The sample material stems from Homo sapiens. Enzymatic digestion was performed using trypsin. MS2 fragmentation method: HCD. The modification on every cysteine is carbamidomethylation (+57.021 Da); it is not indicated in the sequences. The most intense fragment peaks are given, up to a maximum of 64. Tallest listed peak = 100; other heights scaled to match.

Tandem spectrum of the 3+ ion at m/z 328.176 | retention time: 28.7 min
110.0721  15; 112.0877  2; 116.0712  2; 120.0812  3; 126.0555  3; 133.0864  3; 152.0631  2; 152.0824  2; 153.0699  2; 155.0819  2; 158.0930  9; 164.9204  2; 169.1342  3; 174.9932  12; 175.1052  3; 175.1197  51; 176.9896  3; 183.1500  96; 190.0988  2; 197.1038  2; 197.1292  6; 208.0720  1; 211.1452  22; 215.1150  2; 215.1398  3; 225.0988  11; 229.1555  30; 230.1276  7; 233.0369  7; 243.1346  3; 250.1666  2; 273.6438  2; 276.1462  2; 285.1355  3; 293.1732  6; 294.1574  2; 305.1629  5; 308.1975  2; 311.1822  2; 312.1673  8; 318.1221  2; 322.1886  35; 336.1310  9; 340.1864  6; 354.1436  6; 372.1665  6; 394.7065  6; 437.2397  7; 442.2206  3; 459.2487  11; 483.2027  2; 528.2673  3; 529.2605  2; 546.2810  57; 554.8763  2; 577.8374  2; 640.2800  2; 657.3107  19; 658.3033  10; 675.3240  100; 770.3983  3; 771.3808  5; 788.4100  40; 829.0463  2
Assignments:
  110.0721 imm H
  112.0877 imm R-NH3
  120.0812 imm F
  158.0930 y1-NH3
  175.1197 y1
  183.1500 internal PI-CO
  197.1038 internal SH-CO
  211.1452 internal PI
  215.1398 internal IE-CO
  225.0988 internal SH
  230.1276 y3++
  243.1346 internal IE
  273.6438 y4++
  285.1355 internal HF
  305.1629 y2-NH3
  308.1975 b3
  322.1886 y2
  336.1310 internal ESH-H2O
  340.1864 internal PIE
  354.1436 internal ESH
  372.1665 internal SHF
  394.7065 y6++
  437.2397 b4
  442.2206 y3-NH3
  459.2487 y3
  528.2673 y4-H2O
  546.2810 y4
  657.3107 y5-H2O
  658.3033 y5-NH3
  675.3240 y5
  770.3983 y6-H2O
  771.3808 y6-NH3
  788.4100 y6
Candidate sequences:
  PPIESHFR: high, 99%
Modified residues: none | Calculated mass: 981.5032 Da | Matched intensity: 82% | Taxon: Homo sapiens | Measured neutral mass: 981.506 Da